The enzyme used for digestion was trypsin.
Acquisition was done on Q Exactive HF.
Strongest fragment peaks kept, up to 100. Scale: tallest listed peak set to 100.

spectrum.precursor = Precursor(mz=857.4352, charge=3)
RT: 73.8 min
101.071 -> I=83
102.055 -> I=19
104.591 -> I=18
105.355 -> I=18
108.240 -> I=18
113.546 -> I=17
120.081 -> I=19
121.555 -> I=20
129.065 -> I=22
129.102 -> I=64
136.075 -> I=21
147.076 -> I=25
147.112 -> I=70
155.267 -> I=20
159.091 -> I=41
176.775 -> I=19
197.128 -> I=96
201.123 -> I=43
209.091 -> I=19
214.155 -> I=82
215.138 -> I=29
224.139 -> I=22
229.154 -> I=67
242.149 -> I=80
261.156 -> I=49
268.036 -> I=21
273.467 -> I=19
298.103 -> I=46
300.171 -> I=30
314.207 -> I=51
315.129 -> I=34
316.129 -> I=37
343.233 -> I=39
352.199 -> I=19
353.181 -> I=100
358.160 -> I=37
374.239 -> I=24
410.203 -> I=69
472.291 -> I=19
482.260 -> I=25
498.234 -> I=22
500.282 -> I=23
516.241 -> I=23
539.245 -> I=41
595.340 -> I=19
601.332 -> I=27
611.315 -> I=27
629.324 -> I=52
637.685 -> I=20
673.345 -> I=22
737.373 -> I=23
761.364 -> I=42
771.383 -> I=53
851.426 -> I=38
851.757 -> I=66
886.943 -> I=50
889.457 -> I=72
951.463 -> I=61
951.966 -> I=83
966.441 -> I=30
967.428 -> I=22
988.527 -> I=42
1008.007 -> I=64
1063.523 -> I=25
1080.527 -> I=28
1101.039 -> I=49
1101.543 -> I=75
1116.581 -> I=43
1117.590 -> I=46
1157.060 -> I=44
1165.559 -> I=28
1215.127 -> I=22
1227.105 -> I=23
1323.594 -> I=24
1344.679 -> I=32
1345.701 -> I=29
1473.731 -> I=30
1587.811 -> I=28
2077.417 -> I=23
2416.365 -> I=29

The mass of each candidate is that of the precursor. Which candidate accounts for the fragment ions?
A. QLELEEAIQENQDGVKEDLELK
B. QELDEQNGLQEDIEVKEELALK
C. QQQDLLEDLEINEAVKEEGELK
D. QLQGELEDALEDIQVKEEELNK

The answer is D.

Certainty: almost certain
Peaks accounted for: 147.112 -> y1, 261.156 -> y2, 374.239 -> y3, 761.364 -> y6, 889.457 -> y7, 988.527 -> y8, 1116.581 -> y9, 1344.679 -> y11, 1473.731 -> y12, 737.373 -> y12^2, 886.943 -> y15^2, 951.463 -> y16^2, 1008.007 -> y17^2, 1101.039 -> y19^2, 242.149 -> b2, 129.102 -> y1-18, 1063.523 -> y18-18^2, 224.139 -> b2-18, 352.199 -> b3-18, 353.181 -> b3-17, 410.203 -> b4-17, 539.245 -> b5-17, 966.441 -> b9-18, 967.428 -> b9-17, 1080.527 -> b10-17, 1323.594 -> b12-18, 101.071 -> a1, 214.155 -> a2, 851.426 -> precursor-18^3, 851.757 -> precursor-17^3, 315.129 -> internal QGE, 358.160 -> internal LED, 102.055 -> E immonium, 951.966 -> y16^2 M+1, 1101.543 -> y19^2 M+1, 1117.590 -> y9 M+1